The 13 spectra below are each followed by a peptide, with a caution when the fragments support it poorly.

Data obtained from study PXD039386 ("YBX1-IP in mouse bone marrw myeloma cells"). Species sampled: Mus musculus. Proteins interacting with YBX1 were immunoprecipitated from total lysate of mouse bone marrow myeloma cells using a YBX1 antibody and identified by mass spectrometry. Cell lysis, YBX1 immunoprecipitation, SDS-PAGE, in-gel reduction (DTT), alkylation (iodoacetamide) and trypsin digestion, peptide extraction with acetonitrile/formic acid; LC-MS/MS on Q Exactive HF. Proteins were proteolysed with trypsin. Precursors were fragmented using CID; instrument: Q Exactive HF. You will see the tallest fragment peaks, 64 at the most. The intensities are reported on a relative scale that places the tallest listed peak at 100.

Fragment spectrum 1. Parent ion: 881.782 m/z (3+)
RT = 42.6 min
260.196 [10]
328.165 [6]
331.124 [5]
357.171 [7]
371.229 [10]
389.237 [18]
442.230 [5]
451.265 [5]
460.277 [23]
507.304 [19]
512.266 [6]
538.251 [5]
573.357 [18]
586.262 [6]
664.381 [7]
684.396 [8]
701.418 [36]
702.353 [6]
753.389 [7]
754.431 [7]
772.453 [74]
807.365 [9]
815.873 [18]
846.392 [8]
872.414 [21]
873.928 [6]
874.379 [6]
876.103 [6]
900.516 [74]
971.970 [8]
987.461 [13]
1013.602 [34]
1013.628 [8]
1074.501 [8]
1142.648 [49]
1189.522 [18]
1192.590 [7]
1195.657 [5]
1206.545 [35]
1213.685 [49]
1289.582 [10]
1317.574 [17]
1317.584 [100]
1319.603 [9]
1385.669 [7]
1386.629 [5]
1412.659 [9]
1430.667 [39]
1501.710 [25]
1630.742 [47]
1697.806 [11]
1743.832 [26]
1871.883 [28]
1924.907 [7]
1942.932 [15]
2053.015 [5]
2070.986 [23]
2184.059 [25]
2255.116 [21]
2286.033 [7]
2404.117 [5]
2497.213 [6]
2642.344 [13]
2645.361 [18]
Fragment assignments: 260.196 (y2 +LK), 389.237 (y3 +E), 460.277 (y4 +A), 573.357 (y5 +I), 701.418 (y6 +Q), 772.453 (y7 +A), 900.516 (y8 +Q), 1013.602 (y9 +L), 507.304 (y9++), 1142.648 (y10 +E), 1213.685 (y11 +A), 371.229 (b3 +KLE), 874.379 (b8), 987.461 (b9 +L), 1074.501 (b10 +S), 1189.522 (b11 +D), 1317.584 (b12 +Q), 1430.667 (b13 +I), 1501.710 (b14 +A), 1630.742 (b15 +E), 815.873 (b15++), 1743.832 (b16 +L), 872.414 (b16++), 1871.883 (b17 +Q), 1942.932 (b18 +A), 971.970 (b18++), 2070.986 (b19 +Q), 2184.059 (b20 +I), 2255.116 (b21 +A), 1192.590 (b22++ +E), 2497.213 (b23 +L), 684.396 (y6-NH3), 754.431 (y7-H2O), 1195.657 (y11-H2O), 586.262 (b11-H2O++), 1412.659 (b13-H2O), 807.365 (b15-NH3++), 1924.907 (b18-H2O), 1289.582 (a12), 876.103 (p-NH3+++), 328.165 (QAQ internal), 331.124 (SDQ internal), 442.230 (QIAE internal)
Ranking:
1) KLEGDS(+27.99)TDLSDQIAELQAQIAELK (confidence 50%)
2) KLEGDST(+27.99)DLSDQIAELQAQIAELK (confidence 30%)
3) something unlisted (confidence 20%)
Too few site-determining ions to place the modification firmly.

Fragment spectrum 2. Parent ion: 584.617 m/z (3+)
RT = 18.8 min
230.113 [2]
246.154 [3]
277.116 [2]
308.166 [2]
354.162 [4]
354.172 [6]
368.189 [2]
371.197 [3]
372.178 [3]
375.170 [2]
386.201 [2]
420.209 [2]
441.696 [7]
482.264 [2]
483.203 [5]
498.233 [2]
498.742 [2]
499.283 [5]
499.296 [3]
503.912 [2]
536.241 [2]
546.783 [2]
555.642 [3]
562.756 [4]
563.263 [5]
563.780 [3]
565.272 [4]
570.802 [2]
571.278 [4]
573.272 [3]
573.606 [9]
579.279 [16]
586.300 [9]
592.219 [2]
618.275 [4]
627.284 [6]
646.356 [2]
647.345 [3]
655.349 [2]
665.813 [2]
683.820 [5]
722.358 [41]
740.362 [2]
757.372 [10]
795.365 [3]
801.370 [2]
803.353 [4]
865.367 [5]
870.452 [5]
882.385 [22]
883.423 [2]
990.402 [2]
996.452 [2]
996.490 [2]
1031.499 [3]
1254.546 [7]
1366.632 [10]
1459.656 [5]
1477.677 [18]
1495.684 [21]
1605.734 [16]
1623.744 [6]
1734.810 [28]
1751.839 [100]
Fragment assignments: 246.154 (y2 +AR), 722.358 (y6), 882.385 (y7 +C(+57.02)), 441.696 (y7++), 498.233 (y8++ +I), 562.756 (y9++ +E), 627.284 (y10++ +E), 1366.632 (y11 +L), 683.820 (y11++), 1495.684 (y12 +E), 1623.744 (y13 +Q), 386.201 (b3 +KQE), 499.283 (b4 +L), 757.372 (b6 +EE), 870.452 (b7 +I), 865.367 (y7-NH3), 618.275 (y10-H2O++), 1477.677 (y12-H2O), 1605.734 (y13-H2O), 803.353 (y13-H2O++), 368.189 (b3-H2O), 482.264 (b4-NH3), 1751.839 (p)
Ranking:
1) KQELEEIC(+57.02)HD(-18.01)LEAR (confidence 50%)
2) KQELEEIC(+57.02)HDLE(-18.01)AR (confidence 35%)
3) something unlisted (confidence 15%)
Too few site-determining ions to place the modification firmly.

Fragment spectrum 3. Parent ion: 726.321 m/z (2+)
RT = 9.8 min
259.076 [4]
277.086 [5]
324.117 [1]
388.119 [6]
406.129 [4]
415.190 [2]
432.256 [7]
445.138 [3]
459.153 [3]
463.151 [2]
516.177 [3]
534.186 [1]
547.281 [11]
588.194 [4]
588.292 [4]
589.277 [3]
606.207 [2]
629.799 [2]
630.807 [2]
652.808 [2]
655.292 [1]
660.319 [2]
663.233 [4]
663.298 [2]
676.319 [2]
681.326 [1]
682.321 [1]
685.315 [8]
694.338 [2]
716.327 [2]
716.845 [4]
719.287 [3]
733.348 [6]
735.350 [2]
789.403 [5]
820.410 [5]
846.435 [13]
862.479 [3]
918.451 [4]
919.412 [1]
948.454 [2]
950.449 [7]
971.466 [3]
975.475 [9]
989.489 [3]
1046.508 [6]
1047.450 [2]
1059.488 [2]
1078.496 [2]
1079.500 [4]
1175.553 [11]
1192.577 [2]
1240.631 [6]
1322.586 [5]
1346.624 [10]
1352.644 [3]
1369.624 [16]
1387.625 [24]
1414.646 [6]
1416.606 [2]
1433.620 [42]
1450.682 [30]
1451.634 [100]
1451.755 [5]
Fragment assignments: 432.256 (y3 +ERK), 547.281 (y4 +D), 733.348 (y5 +E(+57.02)), 846.435 (y6 +L), 975.475 (y7 +E), 1046.508 (y8 +A), 1175.553 (y9 +E), 1322.586 (y10 +M(+15.99)), 277.086 (b2 +EM(+15.99)), 406.129 (b3 +E), 606.207 (b5 +AE), 719.287 (b6 +L), 716.327 (y5-NH3), 259.076 (b2-H2O), 388.119 (b3-H2O), 459.153 (b4-H2O), 588.194 (b5-H2O), 655.292 (b6-CH4SO), 1451.634 (p)
Ranking:
1) EM(+15.99)EAELE(+57.02)DERK (confidence 75%)
2) something unlisted (confidence 25%)

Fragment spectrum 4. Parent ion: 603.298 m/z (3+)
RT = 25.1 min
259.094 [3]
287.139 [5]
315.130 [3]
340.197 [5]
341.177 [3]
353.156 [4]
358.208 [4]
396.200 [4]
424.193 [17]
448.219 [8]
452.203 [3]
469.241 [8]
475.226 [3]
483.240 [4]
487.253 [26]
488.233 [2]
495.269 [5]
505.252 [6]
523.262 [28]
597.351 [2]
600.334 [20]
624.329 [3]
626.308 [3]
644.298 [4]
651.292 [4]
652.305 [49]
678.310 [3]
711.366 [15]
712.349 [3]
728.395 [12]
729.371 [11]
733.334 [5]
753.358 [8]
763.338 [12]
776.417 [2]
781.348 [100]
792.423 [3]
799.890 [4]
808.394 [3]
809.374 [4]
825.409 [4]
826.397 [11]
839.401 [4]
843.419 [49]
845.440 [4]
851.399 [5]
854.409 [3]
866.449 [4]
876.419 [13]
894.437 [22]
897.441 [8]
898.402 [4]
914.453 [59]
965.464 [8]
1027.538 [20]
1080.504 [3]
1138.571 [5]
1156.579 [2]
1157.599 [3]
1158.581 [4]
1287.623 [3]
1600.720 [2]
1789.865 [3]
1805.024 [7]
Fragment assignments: 358.208 (y3 +QT(-18.01)K), 487.253 (y4 +E), 600.334 (y5 +L), 728.395 (y6 +Q), 843.419 (y7 +D), 914.453 (y8 +A), 1027.538 (y9 +L), 1156.579 (y10 +E), 353.156 (b3 +HSQ), 424.193 (b4 +A), 523.262 (b5 +V), 652.305 (b6 +E), 781.348 (b7 +E), 894.437 (b8 +L), 965.464 (b9 +A), 483.240 (b9++), 1080.504 (b10 +D), 340.197 (y3-H2O), 341.177 (y3-NH3), 469.241 (y4-H2O), 711.366 (y6-NH3), 825.409 (y7-H2O), 826.397 (y7-NH3), 897.441 (y8-NH3), 1138.571 (y10-H2O), 505.252 (b5-H2O), 763.338 (b7-H2O), 876.419 (b8-H2O), 396.200 (a4), 495.269 (a5), 259.094 (EE internal), 315.130 (ADQ internal)
Ranking:
1) HSQAVEELADQLEQT(-18.01)K (confidence 85%)
2) something unlisted (confidence 15%)

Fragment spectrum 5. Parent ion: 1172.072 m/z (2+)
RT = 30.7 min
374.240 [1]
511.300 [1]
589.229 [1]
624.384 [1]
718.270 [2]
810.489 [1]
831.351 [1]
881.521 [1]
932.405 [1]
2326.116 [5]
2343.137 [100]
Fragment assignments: no assignments
Ranking: no confident match

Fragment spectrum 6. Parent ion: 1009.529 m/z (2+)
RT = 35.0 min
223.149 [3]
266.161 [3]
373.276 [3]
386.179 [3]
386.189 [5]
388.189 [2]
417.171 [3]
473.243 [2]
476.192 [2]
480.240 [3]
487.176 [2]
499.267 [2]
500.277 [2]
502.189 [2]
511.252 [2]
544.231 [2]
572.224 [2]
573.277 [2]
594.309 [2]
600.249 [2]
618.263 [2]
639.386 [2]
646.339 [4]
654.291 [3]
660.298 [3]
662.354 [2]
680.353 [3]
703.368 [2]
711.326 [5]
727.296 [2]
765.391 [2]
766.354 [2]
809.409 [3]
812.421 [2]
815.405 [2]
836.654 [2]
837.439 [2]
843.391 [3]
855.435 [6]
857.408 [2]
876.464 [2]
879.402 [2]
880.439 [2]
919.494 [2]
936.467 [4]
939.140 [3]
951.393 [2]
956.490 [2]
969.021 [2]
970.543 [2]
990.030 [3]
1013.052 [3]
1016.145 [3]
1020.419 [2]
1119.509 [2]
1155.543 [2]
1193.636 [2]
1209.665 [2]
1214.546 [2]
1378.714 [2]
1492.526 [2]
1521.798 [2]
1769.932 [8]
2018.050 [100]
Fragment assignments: 855.435 (y8), 1209.665 (y11 +QLL), 1769.932 (y15), 386.179 (b3 +TFH), 499.267 (b4 +I), 646.339 (b5 +F), 809.409 (b6 +Y), 1378.714 (b12), 936.467 (b16++), 876.464 (y15-H2O++), 2018.050 (p)
Ranking:
1) TFHIFYQLLSGAGEH(+57.02)LK (confidence 30%)
2) TFHIFYQLLSGAGE(+57.02)HLK (confidence 10%)
3) something unlisted (confidence 60%)
Too few site-determining ions to place the modification firmly.

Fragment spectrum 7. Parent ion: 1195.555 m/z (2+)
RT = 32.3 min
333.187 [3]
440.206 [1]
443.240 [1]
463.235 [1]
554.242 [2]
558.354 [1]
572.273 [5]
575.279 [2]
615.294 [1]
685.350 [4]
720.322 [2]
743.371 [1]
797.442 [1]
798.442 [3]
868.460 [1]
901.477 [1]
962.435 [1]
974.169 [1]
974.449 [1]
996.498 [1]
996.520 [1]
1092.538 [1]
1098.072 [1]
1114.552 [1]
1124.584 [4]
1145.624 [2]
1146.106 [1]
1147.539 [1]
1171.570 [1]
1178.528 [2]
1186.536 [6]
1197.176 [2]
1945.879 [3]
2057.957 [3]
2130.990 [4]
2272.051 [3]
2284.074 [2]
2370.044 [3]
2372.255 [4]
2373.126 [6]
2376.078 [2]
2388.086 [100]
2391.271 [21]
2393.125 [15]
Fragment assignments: 333.187 (y3 +SAR), 720.322 (y6 +EEE), 1147.539 (y9 +QLE(+57.02)), 2130.990 (y17), 615.294 (b5), 1186.536 (p-H2O++)
Ranking:
1) MQQNIQELEEQLE(+57.02)EEESAR (confidence 10%)
2) MQQNIQELE(+57.02)EQLEEEESAR (confidence 10%)
3) MQQNIQELEE(+57.02)QLEEEESAR (confidence 10%)
4) MQQNIQE(+57.02)LEEQLEEEESAR (confidence 5%)
5) something unlisted (confidence 65%)
Too few site-determining ions to place the modification firmly.

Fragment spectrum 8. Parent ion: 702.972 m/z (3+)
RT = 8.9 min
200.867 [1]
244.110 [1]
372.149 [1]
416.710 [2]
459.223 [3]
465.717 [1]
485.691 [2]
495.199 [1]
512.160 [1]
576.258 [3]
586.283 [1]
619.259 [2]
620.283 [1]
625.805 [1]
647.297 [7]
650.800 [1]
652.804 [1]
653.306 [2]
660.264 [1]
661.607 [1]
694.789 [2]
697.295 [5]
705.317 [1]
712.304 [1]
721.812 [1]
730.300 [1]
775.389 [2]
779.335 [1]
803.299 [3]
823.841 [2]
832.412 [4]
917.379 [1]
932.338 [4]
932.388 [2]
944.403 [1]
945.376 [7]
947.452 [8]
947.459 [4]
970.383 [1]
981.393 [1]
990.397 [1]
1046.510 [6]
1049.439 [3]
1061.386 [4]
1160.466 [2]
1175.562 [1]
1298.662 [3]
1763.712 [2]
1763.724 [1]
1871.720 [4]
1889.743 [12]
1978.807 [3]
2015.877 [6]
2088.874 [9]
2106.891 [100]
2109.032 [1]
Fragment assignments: 576.258 (y6), 647.297 (y7 +A), 775.389 (y8 +K), 832.412 (y9 +G), 416.710 (y9++), 947.452 (y10 +D), 1046.510 (y11 +V), 1175.562 (y12 +E), 652.804 (y13++ +E), 1763.712 (y17), 1978.807 (y20 +GTG), 459.223 (b5), 619.259 (b6 +C(+57.02)), 803.299 (b8 +S(-18.01)D), 932.338 (b9 +E), 1061.386 (b10 +E), 1160.466 (b11 +V), 823.841 (b16++), 1889.743 (b19 +GAD), 945.376 (b19++), 465.717 (y10-NH3++), 981.393 (y20-NH3++), 1871.720 (b19-H2O), 697.295 (p-NH3+++), 2106.891 (p)
Ranking:
1) KGTGDC(+57.02)S(-18.01)DEEVDGKADGADAK (confidence 45%)
2) KGTGDC(+57.02)SD(-18.01)EEVDGKADGADAK (confidence 40%)
3) something unlisted (confidence 15%)
Too few site-determining ions to place the modification firmly.

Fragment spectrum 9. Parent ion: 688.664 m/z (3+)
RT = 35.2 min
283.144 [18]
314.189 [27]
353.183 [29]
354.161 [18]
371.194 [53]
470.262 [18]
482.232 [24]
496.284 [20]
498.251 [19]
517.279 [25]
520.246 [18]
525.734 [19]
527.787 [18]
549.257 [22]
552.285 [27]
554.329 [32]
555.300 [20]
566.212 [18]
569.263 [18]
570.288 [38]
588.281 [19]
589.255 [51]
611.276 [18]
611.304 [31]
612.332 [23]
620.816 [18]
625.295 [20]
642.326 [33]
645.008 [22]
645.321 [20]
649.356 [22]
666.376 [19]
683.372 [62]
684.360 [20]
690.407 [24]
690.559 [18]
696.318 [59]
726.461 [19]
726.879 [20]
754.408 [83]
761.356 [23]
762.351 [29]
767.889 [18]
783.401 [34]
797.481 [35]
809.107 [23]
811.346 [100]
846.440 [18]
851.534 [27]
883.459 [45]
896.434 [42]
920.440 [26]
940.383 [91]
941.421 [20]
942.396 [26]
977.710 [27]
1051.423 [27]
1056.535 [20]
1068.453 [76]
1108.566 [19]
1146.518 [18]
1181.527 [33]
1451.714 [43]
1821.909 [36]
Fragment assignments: 549.257 (y4), 696.318 (y5 +F), 811.346 (y6 +D), 940.383 (y7 +E), 1068.453 (y8 +Q), 1181.527 (y9 +L), 371.194 (b3 +ELQ), 570.288 (b5 +AQ), 683.372 (b6 +I), 754.408 (b7 +A), 883.459 (b8 +E), 1051.423 (y8-NH3), 353.183 (b3-H2O), 354.161 (b3-NH3), 552.285 (b5-H2O)
Ranking:
1) ELQAQIAELQEDFE(+57.02)SEK (confidence 35%)
2) ELQAQIAELQEDFESE(+57.02)K (confidence 30%)
3) ELQAQIAELQEDFESEK(+57.02) (confidence 5%)
4) something unlisted (confidence 30%)
Too few site-determining ions to place the modification firmly.

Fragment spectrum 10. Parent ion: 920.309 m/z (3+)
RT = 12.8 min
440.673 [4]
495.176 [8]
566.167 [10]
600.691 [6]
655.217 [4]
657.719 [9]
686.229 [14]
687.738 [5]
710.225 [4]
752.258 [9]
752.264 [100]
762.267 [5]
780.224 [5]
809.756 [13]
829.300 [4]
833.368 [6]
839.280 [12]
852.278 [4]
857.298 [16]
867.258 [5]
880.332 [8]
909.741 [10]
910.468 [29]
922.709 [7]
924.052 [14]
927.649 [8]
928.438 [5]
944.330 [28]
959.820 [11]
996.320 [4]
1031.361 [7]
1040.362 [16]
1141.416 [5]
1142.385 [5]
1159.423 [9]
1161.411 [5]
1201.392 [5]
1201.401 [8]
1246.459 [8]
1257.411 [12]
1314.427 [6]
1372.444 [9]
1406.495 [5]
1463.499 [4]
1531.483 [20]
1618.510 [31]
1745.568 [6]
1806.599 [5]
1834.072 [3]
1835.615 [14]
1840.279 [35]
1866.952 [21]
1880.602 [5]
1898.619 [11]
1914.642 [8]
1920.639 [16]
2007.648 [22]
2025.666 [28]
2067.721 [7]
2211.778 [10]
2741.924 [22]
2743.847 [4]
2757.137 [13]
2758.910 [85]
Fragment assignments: 495.176 (y3 +C(+57.02)C(+57.02)R), 655.217 (y4 +C(+57.02)), 752.264 (y5 +P), 880.332 (y6 +Q), 440.673 (y6++), 1040.362 (y7 +C(+57.02)), 600.691 (y8++ +C(+57.02)), 1257.411 (y9 +G), 1314.427 (y10 +G), 657.719 (y10++), 686.229 (y11++ +G), 1531.483 (y12 +C(+57.02)), 566.167 (b5), 710.225 (b7 +GS), 857.298 (b8 +F), 944.330 (b9 +S), 1031.361 (b10 +S), 1159.423 (b11 +Q), 2007.648 (b19), 839.280 (b8-H2O), 1141.416 (b11-H2O), 1142.385 (b11-NH3), 829.300 (a8), 2758.910 (p)
Ranking:
1) TGSC(+57.02)C(+57.02)GSFSSQS(-18.01)C(+57.02)GGGC(+57.02)C(+57.02)QPC(+57.02)C(+57.02)C(+57.02)R (confidence 50%)
2) TGSC(+57.02)C(+57.02)GSFSS(-18.01)QSC(+57.02)GGGC(+57.02)C(+57.02)QPC(+57.02)C(+57.02)C(+57.02)R (confidence 30%)
3) something unlisted (confidence 20%)
Too few site-determining ions to place the modification firmly.

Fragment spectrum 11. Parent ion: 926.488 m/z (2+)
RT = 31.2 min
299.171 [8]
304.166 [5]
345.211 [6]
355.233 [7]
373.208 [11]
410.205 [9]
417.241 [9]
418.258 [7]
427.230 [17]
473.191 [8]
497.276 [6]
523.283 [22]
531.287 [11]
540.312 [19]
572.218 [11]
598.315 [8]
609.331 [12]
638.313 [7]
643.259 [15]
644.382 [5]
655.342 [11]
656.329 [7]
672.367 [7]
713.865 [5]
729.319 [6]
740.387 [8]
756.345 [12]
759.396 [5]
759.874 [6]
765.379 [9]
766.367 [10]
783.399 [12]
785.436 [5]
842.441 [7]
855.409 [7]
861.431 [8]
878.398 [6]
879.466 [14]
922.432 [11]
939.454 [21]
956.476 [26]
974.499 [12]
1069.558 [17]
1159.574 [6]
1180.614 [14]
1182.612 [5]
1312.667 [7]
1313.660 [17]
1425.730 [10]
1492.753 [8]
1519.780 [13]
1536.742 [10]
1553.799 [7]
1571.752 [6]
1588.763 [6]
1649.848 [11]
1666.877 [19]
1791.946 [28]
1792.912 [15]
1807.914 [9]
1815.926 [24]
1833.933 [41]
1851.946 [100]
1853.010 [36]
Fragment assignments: 304.166 (y2 +ER), 417.241 (y3 +L), 531.287 (y4 +N), 644.382 (y5 +L), 759.396 (y6 +D), 842.441 (y7 +T(-18.01)), 956.476 (y8 +N), 1069.558 (y9 +I), 1312.667 (y11 +DQ), 1425.730 (y12 +I), 1553.799 (y13 +Q), 1666.877 (y14 +L), 299.171 (b3 +ANL), 427.230 (b4 +Q), 540.312 (b5 +I), 655.342 (b6 +D), 783.399 (b7 +Q), 939.454 (y8-NH3), 1180.614 (y10-NH3), 1536.742 (y13-NH3), 1649.848 (y14-NH3), 410.205 (b4-NH3), 523.283 (b5-NH3), 638.313 (b6-NH3), 765.379 (b7-H2O), 766.367 (b7-NH3), 879.466 (b8-NH3), 1851.946 (p), 355.233 (LQI internal)
Ranking:
1) ANLQIDQINT(-18.01)DLNLER (confidence 85%)
2) something unlisted (confidence 15%)

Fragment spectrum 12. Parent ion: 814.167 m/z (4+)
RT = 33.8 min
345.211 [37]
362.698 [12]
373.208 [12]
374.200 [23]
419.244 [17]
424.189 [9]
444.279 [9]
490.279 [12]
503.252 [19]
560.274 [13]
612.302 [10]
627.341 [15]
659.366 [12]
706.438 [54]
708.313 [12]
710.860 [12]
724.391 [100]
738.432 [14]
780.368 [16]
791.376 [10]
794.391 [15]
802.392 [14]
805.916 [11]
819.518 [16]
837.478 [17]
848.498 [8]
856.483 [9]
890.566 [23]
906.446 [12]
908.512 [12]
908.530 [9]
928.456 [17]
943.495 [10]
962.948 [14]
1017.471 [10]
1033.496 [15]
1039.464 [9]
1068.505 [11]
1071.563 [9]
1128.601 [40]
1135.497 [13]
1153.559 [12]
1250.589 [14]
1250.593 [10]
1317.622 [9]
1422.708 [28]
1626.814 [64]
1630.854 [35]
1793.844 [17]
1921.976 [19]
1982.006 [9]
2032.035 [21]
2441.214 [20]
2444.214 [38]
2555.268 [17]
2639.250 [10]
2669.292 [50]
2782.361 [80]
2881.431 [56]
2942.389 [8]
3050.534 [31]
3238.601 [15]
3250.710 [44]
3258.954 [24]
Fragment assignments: 419.244 (y3 +IMR), 490.279 (y4 +A), 627.341 (y5 +H), 724.391 (y6 +P), 362.698 (y6++), 837.478 (y7 +L), 908.512 (y8 +A), 1128.601 (y10 +GY), 710.860 (y12++ +YE), 1630.854 (y14 +PI), 2669.292 (y24), 2782.361 (y25 +L), 2881.431 (y26 +V), 373.208 (b4), 345.211 (a4), 503.252 (PIYE internal), 560.274 (PIYEG internal)
Ranking:
1) TTGIVLDSGDGVTH(+57.02)NVPIYEGYALPHAIMR (confidence 25%)
2) TTGIVLD(+57.02)SGDGVTHNVPIYEGYALPHAIMR (confidence 5%)
3) TTGIVLDSGD(+57.02)GVTHNVPIYEGYALPHAIMR (confidence 5%)
4) something unlisted (confidence 65%)
Too few site-determining ions to place the modification firmly.

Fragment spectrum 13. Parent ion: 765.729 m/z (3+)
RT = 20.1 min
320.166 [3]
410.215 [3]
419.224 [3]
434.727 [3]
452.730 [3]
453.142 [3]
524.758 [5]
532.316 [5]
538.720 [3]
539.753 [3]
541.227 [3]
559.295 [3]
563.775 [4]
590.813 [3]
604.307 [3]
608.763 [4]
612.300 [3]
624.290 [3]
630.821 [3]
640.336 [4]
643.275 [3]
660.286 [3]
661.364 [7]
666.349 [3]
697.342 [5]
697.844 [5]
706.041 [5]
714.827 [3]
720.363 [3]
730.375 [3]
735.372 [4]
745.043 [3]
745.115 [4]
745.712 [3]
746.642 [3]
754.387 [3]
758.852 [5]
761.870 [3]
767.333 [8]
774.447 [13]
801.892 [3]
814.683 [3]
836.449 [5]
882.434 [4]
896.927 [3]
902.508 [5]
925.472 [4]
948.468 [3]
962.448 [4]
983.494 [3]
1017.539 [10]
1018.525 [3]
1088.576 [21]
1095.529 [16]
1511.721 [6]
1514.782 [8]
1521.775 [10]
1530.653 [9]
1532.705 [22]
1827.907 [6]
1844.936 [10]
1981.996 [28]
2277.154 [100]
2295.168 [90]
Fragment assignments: 532.316 (y4), 661.364 (y5 +E), 774.447 (y6 +L), 902.508 (y7 +Q), 1017.539 (y8 +D), 1088.576 (y9 +A), 730.375 (y12++ +EEL), 1844.936 (y16), 1981.996 (y17 +H), 836.449 (b7), 604.307 (b10++ +EEL), 697.342 (b12++ +AD), 882.434 (b15++ +QLE), 1827.907 (y16-NH3), 410.215 (b7-NH3++), 630.821 (b11-H2O++), 2295.168 (p), 697.844 (b12++ 13C)
Ranking:
1) (+57.02)-QKHSQAVEELADQLEQTKR (confidence 30%)
2) QKH(+57.02)SQAVEELADQLEQTKR (confidence 20%)
3) QK(+57.02)HSQAVEELADQLEQTKR (confidence 20%)
4) something unlisted (confidence 30%)
Too few site-determining ions to place the modification firmly.